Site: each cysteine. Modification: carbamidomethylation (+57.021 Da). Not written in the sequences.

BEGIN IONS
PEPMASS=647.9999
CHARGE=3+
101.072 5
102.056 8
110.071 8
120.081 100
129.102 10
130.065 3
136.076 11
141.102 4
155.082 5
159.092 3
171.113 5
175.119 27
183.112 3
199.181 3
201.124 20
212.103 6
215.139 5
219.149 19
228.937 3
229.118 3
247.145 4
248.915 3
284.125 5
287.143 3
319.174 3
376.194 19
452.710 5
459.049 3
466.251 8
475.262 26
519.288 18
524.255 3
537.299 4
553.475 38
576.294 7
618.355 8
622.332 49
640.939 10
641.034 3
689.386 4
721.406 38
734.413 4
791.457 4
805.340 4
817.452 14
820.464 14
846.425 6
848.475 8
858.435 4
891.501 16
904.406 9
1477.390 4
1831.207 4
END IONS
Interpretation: YTGSNAPNVFAVVFVGGSR (0.99)
Modifications: none
Formula: C88H132N24O26
Calculated monoisotopic mass: 1940.9745 Da
Share of listed intensity explained: 58%
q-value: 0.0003
Species: Trypanosoma brucei
Fragment matches: 120.08 (F immonium); 136.08 (Y immonium); 171.11 (internal-AV); 175.12 (y1); 212.10 (internal-PN); 219.15 (internal-VF-CO); 247.15 (internal-VF); 319.17 (y3); 376.19 (y4); 475.26 (y5); 622.33 (y6); 721.41 (y7); 805.34 (b8); 820.46 (y8); 891.50 (y9); 904.41 (b9)

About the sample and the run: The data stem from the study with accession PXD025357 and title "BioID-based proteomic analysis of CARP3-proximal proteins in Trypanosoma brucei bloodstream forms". The sample originates from Trypanosoma brucei. Conditions of this sample: material: cells; time: bloodstream form. Proteins were cut into peptides with trypsin. The data come from Q Exactive. Note that fragments of known charge are reported as if singly charged.